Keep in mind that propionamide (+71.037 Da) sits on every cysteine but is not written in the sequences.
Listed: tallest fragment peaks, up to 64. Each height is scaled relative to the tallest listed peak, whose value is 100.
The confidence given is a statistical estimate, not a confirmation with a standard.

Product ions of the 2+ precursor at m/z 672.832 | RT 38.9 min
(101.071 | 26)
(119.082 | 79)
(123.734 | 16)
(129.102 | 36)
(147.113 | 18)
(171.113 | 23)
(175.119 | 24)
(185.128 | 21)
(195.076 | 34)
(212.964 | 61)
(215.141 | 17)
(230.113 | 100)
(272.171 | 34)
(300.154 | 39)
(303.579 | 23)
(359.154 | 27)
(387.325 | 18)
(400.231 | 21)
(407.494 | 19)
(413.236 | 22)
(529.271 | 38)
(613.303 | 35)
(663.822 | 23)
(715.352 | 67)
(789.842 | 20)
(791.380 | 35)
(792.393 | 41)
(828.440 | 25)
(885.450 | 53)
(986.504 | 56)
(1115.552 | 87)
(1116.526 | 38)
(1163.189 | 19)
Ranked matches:
  TQETGLWEQPR (0.99)
Monoisotopic mass: 1343.6470 Da | Precursor neutral mass: 1343.649 Da
Fragment assignments: 101.071 is immonium Q; 171.113 is GL internal; 175.119 is y1; 230.113 is b2; 272.171 is y2; 359.154 is b3; 400.231 is y3; 529.271 is y4; 613.303 is y10-H2O++; 663.822 is precursor-H2O++; 715.352 is y5; 828.440 is y6; 885.450 is y7; 986.504 is y8; 1115.552 is y9

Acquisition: The sample analysed here came from Bos taurus. The proteins were cleaved with trypsin. The experiment used Q Exactive HF as its mass spectrometer.